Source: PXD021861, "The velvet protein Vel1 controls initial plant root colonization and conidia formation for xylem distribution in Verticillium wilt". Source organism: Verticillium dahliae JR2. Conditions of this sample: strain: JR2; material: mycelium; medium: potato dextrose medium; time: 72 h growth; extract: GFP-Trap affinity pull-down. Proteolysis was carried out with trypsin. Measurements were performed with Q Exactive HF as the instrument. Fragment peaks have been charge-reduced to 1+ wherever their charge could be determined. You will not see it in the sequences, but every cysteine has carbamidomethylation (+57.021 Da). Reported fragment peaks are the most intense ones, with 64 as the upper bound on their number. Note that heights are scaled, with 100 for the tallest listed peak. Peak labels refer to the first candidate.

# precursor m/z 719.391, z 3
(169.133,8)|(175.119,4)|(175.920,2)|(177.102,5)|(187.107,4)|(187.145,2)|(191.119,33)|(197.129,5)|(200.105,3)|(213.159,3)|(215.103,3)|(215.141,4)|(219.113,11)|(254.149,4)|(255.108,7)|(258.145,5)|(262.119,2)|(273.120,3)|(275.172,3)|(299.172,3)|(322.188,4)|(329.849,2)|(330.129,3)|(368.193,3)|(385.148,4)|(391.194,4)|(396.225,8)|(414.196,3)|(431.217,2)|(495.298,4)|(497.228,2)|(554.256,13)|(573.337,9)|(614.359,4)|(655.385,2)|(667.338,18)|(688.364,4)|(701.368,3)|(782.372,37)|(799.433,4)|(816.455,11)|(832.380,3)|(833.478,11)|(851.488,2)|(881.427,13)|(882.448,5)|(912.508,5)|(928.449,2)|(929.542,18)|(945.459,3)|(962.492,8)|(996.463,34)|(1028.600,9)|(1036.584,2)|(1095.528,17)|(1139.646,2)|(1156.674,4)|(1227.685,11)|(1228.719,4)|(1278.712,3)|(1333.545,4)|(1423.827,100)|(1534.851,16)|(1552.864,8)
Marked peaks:
mz,ion
275.172,y2 +QK
573.337,y5 +ANL
688.364,y6 +D
816.455,y7 +K
929.542,y8 +L
1028.600,y9 +V
1156.674,y10 +Q
1227.685,y11 +A
614.359,y11++
1423.827,y13 +PV
1552.864,y14 +E
833.478,y15++ +L
912.508,y17++ +GT
219.113,b2 +AF
258.145,y2-NH3
799.433,y7-NH3
1139.646,y10-NH3
655.385,y12-NH3++
1534.851,y14-H2O
191.119,a2
169.133,internal PV-CO
187.145,internal TL-CO
197.129,internal PV
200.105,internal AQ
213.159,internal VL
215.141,internal TL
255.108,internal NGT-H2O
262.119,internal FN
273.120,internal NGT
299.172,internal VAQ
396.225,internal PVAQ
414.196,internal DANL
Putative peptide: AFNGTLEPVAQVLKDANLQK [good]
Theoretical neutral mass: 2155.1637 Da | Explained intensity: 59% | Cleavages seen: 13 of 19 | Order taken from the database: A1-F2, G4-T5, P8-V9, A16-L18, Q19-K20